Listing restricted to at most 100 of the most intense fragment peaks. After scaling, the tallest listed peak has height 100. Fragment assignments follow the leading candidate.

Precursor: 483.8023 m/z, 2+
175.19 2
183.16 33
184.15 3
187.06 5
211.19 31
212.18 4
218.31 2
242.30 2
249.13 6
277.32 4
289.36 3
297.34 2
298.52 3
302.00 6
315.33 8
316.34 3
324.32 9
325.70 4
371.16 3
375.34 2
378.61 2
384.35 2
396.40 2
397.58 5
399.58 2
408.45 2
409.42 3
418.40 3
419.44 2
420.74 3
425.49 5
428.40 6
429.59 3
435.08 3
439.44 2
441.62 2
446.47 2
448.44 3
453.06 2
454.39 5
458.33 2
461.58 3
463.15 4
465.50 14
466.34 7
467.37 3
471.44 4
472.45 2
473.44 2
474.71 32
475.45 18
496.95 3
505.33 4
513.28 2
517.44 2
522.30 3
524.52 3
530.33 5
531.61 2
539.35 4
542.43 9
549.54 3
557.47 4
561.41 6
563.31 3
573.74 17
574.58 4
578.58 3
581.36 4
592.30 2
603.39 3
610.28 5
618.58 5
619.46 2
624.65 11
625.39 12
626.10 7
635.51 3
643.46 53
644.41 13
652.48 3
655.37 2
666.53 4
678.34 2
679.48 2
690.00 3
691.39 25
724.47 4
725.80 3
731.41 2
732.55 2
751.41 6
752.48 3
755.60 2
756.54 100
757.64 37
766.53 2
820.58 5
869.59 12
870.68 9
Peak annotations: y(2) 218.31, y(3) 315.33, y(4) 428.40, y(5) 542.43, y(6) 643.46, y(7) 756.54, y(8) 869.59, b(2) 211.19, b(3) 324.32, b(5) 539.35, b(6) 652.48, b(8) 820.58, y(6)-H2O 625.39, b(7)-NH3 732.55, a(2) 183.16, prec-H2O 2+ 474.71, y(6) iso1 644.41, y(7) iso1 757.64
Assignment: PLITNLPAK
Confidence in the match: 99%
Monoisotopic mass: 965.5910 Da; Precursor mass error: -1.0 ppm; Cleavages seen: 8 of 8; Measured neutral mass: 965.590 Da; Residues the ladder does not order: none

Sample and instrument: Organisms in this study: Bathymodiolus thermophilus and Bathymodiolus azoricus. Sample conditions: material: gill tissue. Digest: trypsin. Fragment tolerance: 0.5 m/z.